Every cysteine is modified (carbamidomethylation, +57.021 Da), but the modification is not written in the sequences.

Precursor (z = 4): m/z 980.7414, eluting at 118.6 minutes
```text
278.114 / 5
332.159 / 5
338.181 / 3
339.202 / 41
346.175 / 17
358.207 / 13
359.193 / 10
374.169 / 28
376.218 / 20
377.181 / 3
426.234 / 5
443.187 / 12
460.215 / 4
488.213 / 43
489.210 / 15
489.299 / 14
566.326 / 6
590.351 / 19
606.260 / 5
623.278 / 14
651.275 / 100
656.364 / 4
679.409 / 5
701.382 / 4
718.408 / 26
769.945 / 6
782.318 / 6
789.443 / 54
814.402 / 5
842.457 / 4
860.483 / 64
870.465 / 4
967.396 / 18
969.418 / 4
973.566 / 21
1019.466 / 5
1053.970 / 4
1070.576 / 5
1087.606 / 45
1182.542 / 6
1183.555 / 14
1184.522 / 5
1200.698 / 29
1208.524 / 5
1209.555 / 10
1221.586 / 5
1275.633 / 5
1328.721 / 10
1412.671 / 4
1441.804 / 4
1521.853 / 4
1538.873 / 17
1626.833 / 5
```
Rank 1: (-17.03)-QYVNYMNAQLGIHQTYNTATSPLQLNLAAQTIQTK
Match confidence: 90%
Formula: C173H271N47O55S
Calculated mass: 3918.9574 Da
Mass error: -5.3 ppm
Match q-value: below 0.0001
Residues the ladder does not order: Q1-V3, N7-A8, Q9-L10, G11-S21, P22-Q24, Q33-K35
Peak identities:
278.11 → internal NY
339.20 → internal PLQ
346.18 → a3+
358.21 → y3-H2O+
359.19 → y3-NH3+
374.17 → b3+
376.22 → y3+
377.18 → internal YVN
426.23 → internal SPLQ
460.22 → a4+
488.21 → b4+
489.30 → y4+
566.33 → internal PLQLN
590.35 → y5+
623.28 → a5+
651.28 → b5+
656.36 → y12-NH3++
679.41 → internal PLQLNL
701.38 → y6-NH3+
718.41 → y6+
769.95 → y14++
782.32 → b6+
789.44 → y7+
860.48 → y8+
967.40 → b8+
973.57 → y9+
1070.58 → y10-NH3+
1087.61 → y10+
1182.54 → b21-H2O++
1200.70 → y11+
1208.52 → b10+
1521.85 → y14-NH3+
1538.87 → y14+
1626.83 → y30-NH3++

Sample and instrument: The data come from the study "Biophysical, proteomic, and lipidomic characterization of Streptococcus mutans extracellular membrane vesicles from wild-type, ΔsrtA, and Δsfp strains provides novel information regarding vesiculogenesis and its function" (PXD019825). Origin (species): Streptococcus mutans serotype C. Conditions of this sample: material: cytoplasmic membrane; medium: Terleckyj defined medium; genotype: srtA deletion. Protein cleavage by trypsin. Source instrument: Q Exactive HF.